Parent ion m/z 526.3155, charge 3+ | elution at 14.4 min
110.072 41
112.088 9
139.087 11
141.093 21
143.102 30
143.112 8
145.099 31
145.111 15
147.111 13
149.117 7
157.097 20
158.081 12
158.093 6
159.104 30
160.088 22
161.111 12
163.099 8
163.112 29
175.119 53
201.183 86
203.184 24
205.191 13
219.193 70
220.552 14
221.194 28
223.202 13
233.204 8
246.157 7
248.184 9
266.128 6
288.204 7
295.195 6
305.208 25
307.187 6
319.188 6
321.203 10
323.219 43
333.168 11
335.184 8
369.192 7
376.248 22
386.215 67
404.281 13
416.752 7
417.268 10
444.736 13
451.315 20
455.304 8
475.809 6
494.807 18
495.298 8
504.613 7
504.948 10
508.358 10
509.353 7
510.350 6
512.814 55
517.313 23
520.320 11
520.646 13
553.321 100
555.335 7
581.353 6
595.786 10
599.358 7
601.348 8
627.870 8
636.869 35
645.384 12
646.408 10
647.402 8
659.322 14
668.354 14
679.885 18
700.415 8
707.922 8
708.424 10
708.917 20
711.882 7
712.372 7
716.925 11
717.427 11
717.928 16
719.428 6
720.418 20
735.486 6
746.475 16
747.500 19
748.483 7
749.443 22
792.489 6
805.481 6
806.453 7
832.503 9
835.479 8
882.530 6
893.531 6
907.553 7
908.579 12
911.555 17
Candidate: (+304.21)-ATK(+304.21)DHQIR
Chance of being right: 0.95
Calculated mass: 1575.9306 Da | Share of listed intensity explained: 24% | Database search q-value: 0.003 | Protein match: Myosin heavy chain type 2 (MYH2, K4Q2S1) | Protein positions: 969-976 | Species: Penaeus vannamei
Peak identities:
ion	m/z
imm. H	110.072
imm. R-NH3	112.088
y1-NH3	158.093
y1	175.119
y2	288.204
b1	376.248
b3++	455.304
b4++	512.814
precursor-H2O+++	520.320
precursor-NH3+++	520.646
y4	553.321
b5++	581.353
y7++	601.348
b6-NH3++	636.869
b6++	645.384
y5	668.354

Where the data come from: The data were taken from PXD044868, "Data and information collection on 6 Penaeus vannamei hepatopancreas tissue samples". The material is from Penaeus vannamei. Sample details: material: hepatopancreas; treatment: white spot syndrome virus infection; time: 12 h post infection. Digestion was done with trypsin. Measured on Q Exactive HF.